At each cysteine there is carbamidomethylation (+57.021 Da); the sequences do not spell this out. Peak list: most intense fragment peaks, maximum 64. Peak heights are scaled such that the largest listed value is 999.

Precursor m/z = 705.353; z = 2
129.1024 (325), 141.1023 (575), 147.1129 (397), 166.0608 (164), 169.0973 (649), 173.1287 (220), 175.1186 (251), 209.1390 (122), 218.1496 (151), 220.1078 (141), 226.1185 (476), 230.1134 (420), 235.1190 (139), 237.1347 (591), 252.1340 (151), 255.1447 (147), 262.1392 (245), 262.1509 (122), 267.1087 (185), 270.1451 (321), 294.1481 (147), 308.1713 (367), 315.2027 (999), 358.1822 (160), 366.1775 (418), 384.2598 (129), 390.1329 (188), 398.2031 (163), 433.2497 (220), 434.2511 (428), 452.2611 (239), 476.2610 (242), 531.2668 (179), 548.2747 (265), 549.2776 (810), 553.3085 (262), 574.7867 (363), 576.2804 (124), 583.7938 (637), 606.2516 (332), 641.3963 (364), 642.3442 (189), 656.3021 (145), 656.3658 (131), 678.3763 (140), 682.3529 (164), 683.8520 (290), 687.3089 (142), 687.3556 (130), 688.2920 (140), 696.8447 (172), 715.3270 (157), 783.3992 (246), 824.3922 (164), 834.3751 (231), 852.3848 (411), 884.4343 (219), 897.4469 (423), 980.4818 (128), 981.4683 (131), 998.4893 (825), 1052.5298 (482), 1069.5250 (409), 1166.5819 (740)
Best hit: [Carbamyl]-SLPATNTETHPAK
Certainty: very strong
Lower-ranked matches: none
Monoisotopic mass: 1408.6947 Da; Explained intensity: 42%; Backbone bonds with an ion: 11 of 12; Protein match: Protein TESPA1 (TESPA1, A2RU30); Protein positions: 415-427; Residues the ladder does not order: S1-L2
Peak identities:
mz,ion
129.10,y_1-H2O
147.11,y_1
218.15,y_2
226.12,b_2-H2O
252.13,internal PAT-H2O
270.15,internal PAT
315.20,y_3
434.25,y_4-H2O
452.26,y_4
553.31,y_5
574.79,y_11-H2O^2+
583.79,y_11^2+
682.35,y_6
696.84,precursor-NH3^2+
783.40,y_7
897.45,y_8
980.48,y_9-H2O
981.47,y_9-NH3
998.49,y_9
1069.53,y_10
1166.58,y_11

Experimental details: The sample originates from Homo sapiens. Recorded for this sample: clinical group: histologically normal; time: adult; material: CD4+ T cells; extract: basic reversed-phase peptide fractionation; method: basic reversed-phase fractionation, LTQ Orbitrap Elite; fraction: 12. The experiment used HCD for fragmentation.